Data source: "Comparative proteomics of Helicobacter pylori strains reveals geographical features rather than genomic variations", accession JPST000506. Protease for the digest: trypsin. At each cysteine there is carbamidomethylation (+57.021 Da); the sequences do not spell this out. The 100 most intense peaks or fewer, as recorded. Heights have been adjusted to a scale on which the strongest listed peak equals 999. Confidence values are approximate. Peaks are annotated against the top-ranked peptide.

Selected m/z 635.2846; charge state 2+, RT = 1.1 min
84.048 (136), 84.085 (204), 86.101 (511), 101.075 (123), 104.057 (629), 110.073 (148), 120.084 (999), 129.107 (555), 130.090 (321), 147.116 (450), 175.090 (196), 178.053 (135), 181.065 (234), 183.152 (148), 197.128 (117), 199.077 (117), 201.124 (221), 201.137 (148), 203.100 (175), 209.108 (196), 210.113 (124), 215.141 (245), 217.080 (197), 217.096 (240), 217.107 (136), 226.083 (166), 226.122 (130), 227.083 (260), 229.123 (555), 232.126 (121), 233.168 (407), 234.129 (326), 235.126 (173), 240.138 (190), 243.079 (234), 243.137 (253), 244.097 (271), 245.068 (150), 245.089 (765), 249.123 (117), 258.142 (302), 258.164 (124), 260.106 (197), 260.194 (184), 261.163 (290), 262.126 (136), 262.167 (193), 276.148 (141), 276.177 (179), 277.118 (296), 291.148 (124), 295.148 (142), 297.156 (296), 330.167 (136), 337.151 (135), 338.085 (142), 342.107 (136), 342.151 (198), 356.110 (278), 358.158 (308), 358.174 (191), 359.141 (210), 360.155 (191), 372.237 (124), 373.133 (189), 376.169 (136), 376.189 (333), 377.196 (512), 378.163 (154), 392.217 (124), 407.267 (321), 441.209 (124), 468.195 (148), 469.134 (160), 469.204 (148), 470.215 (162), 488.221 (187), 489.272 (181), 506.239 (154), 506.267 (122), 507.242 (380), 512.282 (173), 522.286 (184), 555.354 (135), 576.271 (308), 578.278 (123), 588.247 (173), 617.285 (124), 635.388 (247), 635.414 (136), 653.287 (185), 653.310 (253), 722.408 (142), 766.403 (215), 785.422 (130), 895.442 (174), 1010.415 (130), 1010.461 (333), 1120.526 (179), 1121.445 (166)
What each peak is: 104.057 a1 | 377.196 y3 | 147.116 y1 | 1010.461 y8 | 130.090 y1-NH3 | 258.142 y2-H2O | 653.310 y5 | 243.079 b2-NH3 | 766.403 y6 | 260.106 b2 | 488.221 y4-H2O | 1120.526 y9-H2O | 895.442 y7 | 506.239 y4 | 276.148 y2
Leading candidate: MQDELFETEK
P(correct): 0.99
Other contenders: n/a
PTMs: none; Elemental formula: C54H84N12O21S; Calculated monoisotopic mass: 1268.5595 Da; Matched intensity: 19%; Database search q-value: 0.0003; Taxon: Helicobacter pylori; Observed mass: 1268.555 Da; Order not shown by the fragments: M1-Q2